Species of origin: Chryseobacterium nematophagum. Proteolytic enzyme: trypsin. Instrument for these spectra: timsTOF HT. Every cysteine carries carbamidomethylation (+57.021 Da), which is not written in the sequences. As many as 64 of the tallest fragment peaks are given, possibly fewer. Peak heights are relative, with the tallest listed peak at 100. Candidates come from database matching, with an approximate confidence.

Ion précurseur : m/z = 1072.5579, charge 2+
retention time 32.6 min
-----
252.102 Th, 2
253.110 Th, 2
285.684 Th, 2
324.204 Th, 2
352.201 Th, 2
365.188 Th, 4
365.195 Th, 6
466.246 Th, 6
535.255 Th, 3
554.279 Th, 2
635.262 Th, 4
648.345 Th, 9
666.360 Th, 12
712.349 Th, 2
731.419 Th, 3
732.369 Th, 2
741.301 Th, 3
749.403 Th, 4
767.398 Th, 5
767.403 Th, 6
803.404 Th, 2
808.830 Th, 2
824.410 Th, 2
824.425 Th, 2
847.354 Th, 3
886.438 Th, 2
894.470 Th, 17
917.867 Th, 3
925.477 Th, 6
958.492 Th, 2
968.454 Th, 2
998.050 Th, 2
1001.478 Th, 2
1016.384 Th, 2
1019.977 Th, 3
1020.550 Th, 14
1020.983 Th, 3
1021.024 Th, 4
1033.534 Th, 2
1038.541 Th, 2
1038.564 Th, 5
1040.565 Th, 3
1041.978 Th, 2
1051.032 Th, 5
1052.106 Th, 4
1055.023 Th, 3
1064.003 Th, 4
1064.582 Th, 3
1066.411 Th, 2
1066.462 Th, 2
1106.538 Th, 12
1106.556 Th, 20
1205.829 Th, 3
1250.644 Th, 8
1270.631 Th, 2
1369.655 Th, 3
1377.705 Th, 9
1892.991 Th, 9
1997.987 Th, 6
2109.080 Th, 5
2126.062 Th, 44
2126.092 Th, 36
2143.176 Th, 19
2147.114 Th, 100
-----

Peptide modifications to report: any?
Yes, deamidation on N12.

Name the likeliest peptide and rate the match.
NHLTSLTGTLPN[Deamidated]YDNNKLK
Match confidence: near certain

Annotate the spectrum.
352.20 HLT internal | 365.20 b3 | 466.25 b4 | 535.26 b5-H2O | 648.35 b6-H2O | 666.36 b6 | 749.40 b7-H2O | 767.40 b7 | 824.43 b8 | 894.47 y7 | 925.48 b9 | 1020.55 b10-H2O | 1038.56 b10 | 1106.56 y9 | 1250.64 b12 | 1377.71 y12 | 1892.99 y17 | 1997.99 b18